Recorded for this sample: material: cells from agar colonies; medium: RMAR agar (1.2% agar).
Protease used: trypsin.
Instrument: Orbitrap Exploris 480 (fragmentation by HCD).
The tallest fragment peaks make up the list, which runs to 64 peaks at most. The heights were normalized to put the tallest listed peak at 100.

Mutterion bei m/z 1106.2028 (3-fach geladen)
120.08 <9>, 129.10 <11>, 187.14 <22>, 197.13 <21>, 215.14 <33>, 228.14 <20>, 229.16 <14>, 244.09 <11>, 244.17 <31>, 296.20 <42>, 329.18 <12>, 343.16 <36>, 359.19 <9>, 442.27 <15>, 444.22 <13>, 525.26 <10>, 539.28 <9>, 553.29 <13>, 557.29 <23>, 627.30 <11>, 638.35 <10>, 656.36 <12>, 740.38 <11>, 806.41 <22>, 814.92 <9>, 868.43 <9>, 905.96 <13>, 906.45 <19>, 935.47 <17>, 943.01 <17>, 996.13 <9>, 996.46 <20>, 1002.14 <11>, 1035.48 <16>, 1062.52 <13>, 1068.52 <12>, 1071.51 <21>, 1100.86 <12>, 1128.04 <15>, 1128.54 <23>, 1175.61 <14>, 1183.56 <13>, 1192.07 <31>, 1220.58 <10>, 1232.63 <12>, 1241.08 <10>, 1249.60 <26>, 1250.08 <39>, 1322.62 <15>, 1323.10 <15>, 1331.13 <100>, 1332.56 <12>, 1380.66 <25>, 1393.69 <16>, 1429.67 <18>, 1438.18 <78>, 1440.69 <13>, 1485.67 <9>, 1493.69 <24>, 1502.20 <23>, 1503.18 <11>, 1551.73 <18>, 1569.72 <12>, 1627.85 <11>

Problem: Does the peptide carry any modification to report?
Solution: The answer is no.

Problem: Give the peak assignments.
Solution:
m/z 359.19: y(3) +PDK
m/z 806.41: y(7)
m/z 935.47: y(8) +E
m/z 553.29: y(10)^2 +GL
m/z 1220.58: y(11) +D
m/z 1440.69: y(13) +GY
m/z 1569.72: y(14) +E
m/z 905.96: y(16)^2 +LK
m/z 1071.51: y(19)^2 +ESD
m/z 1128.04: y(20)^2 +I
m/z 1192.07: y(21)^2 +Q
m/z 1249.60: y(22)^2 +D
m/z 1331.13: y(23)^2 +Y
m/z 1380.66: y(24)^2 +V
m/z 1438.18: y(25)^2 +D
m/z 1502.20: y(26)^2 +Q
m/z 1551.73: y(27)^2 +V
m/z 215.14: b(2) +LT
m/z 442.27: b(4) +VQ
m/z 557.29: b(5) +D
m/z 656.36: b(6) +V
m/z 1062.52: b(9) +YDQ
m/z 1175.61: b(10) +I
m/z 129.10: y(1)-18
m/z 1183.56: y(21)-17^2
m/z 1241.08: y(22)-17^2
m/z 1322.62: y(23)-17^2
m/z 1429.67: y(25)-17^2
m/z 1493.69: y(26)-17^2
m/z 197.13: b(2)-18
m/z 296.20: b(3)-18
m/z 539.28: b(5)-18
m/z 638.35: b(6)-18
m/z 187.14: a(2)
m/z 228.14: VQ internal
m/z 244.09: QD internal
m/z 329.18: TVQ internal
m/z 343.16: VQD internal
m/z 120.08: imm(F)
m/z 906.45: y(16)^2 13C
m/z 1128.54: y(20)^2 13C

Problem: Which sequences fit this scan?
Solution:
1. LTVQDVYDQIESDLKEGYDGLEGFSRPDK (99%)

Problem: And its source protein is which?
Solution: RagB/SusD domain-containing protein (Celly_0664, F0RB97, Cellulophaga lytica), residues 203 to 231.

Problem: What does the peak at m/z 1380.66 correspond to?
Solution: m/z 1380.66 is assigned as y(24)^2, that is, the last 24 residues (VYDQIESDLKEGYDGLEGFSRPDK), charge 2+.